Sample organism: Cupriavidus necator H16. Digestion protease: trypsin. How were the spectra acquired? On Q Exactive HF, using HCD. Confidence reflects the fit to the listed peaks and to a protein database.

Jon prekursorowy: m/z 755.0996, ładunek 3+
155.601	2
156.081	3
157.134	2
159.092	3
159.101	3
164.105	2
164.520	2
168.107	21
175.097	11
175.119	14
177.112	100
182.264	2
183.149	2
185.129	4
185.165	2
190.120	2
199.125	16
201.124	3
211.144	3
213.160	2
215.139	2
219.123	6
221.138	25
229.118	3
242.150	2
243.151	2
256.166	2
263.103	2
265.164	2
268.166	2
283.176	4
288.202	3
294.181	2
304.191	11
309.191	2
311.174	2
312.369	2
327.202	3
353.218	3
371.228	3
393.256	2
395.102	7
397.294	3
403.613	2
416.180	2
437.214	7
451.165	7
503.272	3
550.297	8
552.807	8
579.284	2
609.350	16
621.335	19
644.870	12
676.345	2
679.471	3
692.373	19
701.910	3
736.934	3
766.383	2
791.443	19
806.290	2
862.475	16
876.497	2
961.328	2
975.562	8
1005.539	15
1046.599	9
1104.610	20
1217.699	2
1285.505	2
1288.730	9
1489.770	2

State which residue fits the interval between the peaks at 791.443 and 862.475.
A gap of 71.032 fits alanine (A), residue mass 71.037.

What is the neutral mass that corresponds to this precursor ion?
The expression (m/z − 1.00728) × 3 evaluates to 2262.277 Da.

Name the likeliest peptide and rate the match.
1. FPPPAPVGLEVIALAVAALFDR 99%

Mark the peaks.
175.12 = y1, 242.15 = internal AVA, 256.17 = internal ALA, 268.17 = internal APV, 311.17 = y5++, 437.21 = y3, 550.30 = y4, 621.34 = y5, 692.37 = y6, 791.44 = y7, 862.48 = y8, 876.50 = b9, 975.56 = y9, 1005.54 = b10, 1046.60 = y10, 1104.61 = b11, 1217.70 = b12, 1288.73 = b13

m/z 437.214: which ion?
Ion y3 is the peak at m/z 437.214: the last 3 residues (FDR), charge 1+.

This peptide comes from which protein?
Acetyl/propionyl/methylcrotonyl-CoA carboxylase subunit alpha (accC1, Q0KF85), residues 461 to 482.

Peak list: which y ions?
y1, y3, y4, y5, y6, y7, y8, y9 and y10.

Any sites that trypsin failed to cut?
No site was missed.